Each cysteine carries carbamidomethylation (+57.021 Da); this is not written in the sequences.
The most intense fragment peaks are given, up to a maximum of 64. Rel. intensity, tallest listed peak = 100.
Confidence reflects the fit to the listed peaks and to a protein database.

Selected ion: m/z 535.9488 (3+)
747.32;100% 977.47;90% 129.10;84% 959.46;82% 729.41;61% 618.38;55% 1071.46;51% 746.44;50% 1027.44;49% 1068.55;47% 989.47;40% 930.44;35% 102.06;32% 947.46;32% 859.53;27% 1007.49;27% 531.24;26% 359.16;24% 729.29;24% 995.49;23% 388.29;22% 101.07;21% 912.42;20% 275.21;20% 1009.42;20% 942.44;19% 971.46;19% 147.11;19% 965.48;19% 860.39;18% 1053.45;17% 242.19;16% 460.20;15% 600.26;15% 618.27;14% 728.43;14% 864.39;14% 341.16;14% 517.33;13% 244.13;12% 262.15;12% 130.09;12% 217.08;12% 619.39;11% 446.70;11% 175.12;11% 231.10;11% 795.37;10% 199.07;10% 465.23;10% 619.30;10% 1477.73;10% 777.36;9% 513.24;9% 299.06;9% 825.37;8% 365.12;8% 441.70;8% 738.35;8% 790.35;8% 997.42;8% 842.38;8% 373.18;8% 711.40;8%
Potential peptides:
- KDSEASEIQTELKK - 0.99
PTMs: none
Chemical formula: C67H116N18O27
Mass error: -0.7 ppm
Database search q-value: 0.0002
Species: Trypanosoma brucei
Order not shown by the fragments: S3-E4
Fragment matches:
147.11: y1
275.21: y2
388.29: y3
517.33: y4
618.38: y5
746.44: y6
859.53: y7
1477.73: y13
244.13: b2
460.20: b4
531.24: b5
618.27: b6
747.32: b7
860.39: b8
129.10: y1-H2O
130.09: y1-NH3
728.43: y6-H2O
729.41: y6-NH3
600.26: b6-H2O
101.07: Q immonium
102.06: E immonium

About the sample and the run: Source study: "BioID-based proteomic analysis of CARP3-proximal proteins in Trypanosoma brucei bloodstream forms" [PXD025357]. Sample organism: Trypanosoma brucei. Sample conditions: material: cells; time: bloodstream form. Protease for the digest: trypsin. Analysis was carried out on Q Exactive. Processing: isotope clusters collapsed and converted to charge 1; other peaks left as measured.